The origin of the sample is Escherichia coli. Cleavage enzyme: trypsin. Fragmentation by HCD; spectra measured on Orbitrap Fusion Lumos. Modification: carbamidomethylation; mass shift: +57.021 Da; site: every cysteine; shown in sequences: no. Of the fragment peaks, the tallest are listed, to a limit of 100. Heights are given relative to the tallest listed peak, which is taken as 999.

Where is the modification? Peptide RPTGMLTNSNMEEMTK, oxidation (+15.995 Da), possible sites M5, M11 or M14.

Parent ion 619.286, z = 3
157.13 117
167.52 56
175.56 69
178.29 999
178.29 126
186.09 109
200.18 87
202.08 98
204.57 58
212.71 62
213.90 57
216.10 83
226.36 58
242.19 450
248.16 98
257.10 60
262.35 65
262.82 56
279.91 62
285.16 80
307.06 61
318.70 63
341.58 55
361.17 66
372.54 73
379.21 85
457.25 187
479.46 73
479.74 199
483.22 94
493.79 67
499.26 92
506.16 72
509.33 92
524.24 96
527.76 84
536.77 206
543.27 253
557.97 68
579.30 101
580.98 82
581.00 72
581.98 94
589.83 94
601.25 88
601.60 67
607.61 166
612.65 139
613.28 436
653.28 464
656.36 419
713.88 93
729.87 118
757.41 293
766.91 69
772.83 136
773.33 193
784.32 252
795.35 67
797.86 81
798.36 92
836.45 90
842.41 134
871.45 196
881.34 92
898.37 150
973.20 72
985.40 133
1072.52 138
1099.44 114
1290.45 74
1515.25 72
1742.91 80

The modification resides on M14; written in full, RPTGMLTNSNMEEM[Oxidation]TK. The observation of y4 at 524.24 and y5 at 653.28 is consistent with M14 and inconsistent with M11. M14 fits y5 at 653.28, b6 at 656.36 and b7 at 757.41; the alternative, M5, fails to.

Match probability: 99%
Fragment ions:
ion	m/z
y2	248.16
y4	524.24
y5	653.28
y6	784.32
y7	898.37
y8	985.40
y9	1099.44
b5	543.27
b6	656.36
b7	757.41
b7²⁺	379.21
b8	871.45
b9²⁺	479.74
b10	1072.52
b10²⁺	536.77
y7-NH3	881.34
b10-H2O²⁺	527.76
prec-H2O³⁺	613.28